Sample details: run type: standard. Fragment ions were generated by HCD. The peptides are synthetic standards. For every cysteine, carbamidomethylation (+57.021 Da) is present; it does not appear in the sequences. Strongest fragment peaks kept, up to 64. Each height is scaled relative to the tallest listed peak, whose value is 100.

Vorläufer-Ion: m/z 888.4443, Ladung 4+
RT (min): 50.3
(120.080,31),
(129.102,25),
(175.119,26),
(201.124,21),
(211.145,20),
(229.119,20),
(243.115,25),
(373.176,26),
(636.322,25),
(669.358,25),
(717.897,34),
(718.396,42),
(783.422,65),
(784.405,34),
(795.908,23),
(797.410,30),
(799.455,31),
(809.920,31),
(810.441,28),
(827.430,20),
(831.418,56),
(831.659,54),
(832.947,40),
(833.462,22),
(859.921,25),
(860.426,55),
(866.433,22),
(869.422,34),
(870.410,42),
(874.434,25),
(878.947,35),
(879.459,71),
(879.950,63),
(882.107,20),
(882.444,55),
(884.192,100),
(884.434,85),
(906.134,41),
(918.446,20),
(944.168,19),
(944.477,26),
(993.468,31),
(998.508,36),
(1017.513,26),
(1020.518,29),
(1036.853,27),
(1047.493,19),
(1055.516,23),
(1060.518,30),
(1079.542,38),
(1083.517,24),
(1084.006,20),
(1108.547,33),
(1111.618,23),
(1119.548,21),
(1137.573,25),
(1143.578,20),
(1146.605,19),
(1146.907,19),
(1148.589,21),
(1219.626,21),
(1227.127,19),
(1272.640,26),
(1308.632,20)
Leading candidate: LDSGADYLHLDVMDGHFVPNITFGHPVVESLR
Match confidence: 90%
Other possibilities: none found
Formula: C160H240N42O48S; Theoretical neutral mass: 3549.7351 Da; Share of listed intensity explained: 29%; Precursor neutral mass: 3549.748 Da
Annotation: 120.080 = imm. F, 175.119 = y1, 201.124 = a2, 229.119 = b2, 373.176 = b4, 669.358 = y18(3+), 783.422 = y14(2+), 784.405 = y21(3+), 799.455 = y7, 831.418 = y30(4+), 832.947 = y15(2+), 860.426 = y23(3+), 884.192 = precursor-17(4+), 906.134 = y24(3+), 993.468 = b18(2+)